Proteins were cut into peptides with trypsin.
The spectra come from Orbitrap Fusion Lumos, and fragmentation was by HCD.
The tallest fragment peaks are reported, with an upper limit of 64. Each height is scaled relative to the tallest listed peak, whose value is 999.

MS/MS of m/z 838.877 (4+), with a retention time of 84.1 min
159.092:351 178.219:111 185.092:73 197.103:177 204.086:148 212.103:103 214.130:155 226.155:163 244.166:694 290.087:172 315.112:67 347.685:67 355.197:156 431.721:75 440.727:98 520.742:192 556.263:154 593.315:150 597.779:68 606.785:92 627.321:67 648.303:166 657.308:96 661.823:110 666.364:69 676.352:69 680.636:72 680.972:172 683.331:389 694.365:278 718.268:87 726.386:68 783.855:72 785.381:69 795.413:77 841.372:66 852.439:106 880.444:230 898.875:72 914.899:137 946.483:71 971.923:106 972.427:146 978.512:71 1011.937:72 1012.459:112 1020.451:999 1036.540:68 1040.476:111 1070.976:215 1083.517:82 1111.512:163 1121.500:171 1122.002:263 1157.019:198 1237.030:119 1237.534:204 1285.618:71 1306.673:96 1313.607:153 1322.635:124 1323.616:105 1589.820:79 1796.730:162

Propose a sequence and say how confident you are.
* GRPGPQTWC[Carbamidomethyl]ATTPNFDEDQRWGYC[Carbamidomethyl]VEPK [99%]

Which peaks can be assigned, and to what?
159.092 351 imm. W
178.219 111 n/a
185.092 73 n/a
197.103 177 b(2)-NH3
204.086 148 n/a
212.103 103 internal PN
214.130 155 b(2)
226.155 163 y(2)-H2O
244.166 694 y(2)
290.087 172 n/a
315.112 67 n/a
347.685 67 b(7)++
355.197 156 y(3)-H2O
431.721 75 b(8)-H2O++
440.727 98 b(8)++
520.742 192 b(9)++
556.263 154 b(10)++
593.315 150 b(6)
597.779 68 n/a
606.785 92 b(11)++
627.321 67 n/a
648.303 166 b(12)-H2O++
657.308 96 b(12)++
661.823 110 y(10)++
666.364 69 n/a
676.352 69 b(7)-H2O
680.636 72 y(16)+++
680.972 172 y(16)+++ M+1
683.331 389 n/a
694.365 278 b(7)
718.268 87 internal PNFDED
726.386 68 n/a
783.855 72 y(12)++
785.381 69 n/a
795.413 77 n/a
841.372 66 y(13)++
852.439 106 n/a
880.444 230 b(8)
898.875 72 n/a
914.899 137 y(14)++
946.483 71 n/a
971.923 106 y(15)++
972.427 146 y(15)++ M+1
978.512 71 n/a
1011.937 72 y(16)-NH3++
1012.459 112 n/a
1020.451 999 y(16)++
1036.540 68 n/a
1040.476 111 b(9)
1070.976 215 y(17)++
1083.517 82 a(10)
1111.512 163 b(10)
1121.500 171 y(18)++
1122.002 263 y(18)++ M+1
1157.019 198 y(19)++
1237.030 119 y(20)++
1237.534 204 y(20)++ M+1
1285.618 71 a(12)
1306.673 96 n/a
1313.607 153 b(12)
1322.635 124 y(10)
1323.616 105 n/a
1589.820 79 n/a
1796.730 162 n/a

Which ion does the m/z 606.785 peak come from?
The ion b(11)++ gives the peak at m/z 606.785; it corresponds to the first 11 residues (GRPGPQTWCAT), charge 2+.

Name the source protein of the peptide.
Coagulation factor XII (F12, F7FY72), residues 65 to 92 (not unique: other genes encoding it, 1).

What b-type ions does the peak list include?
b2, b6, b7, b8, b9, b10, b11 and b12.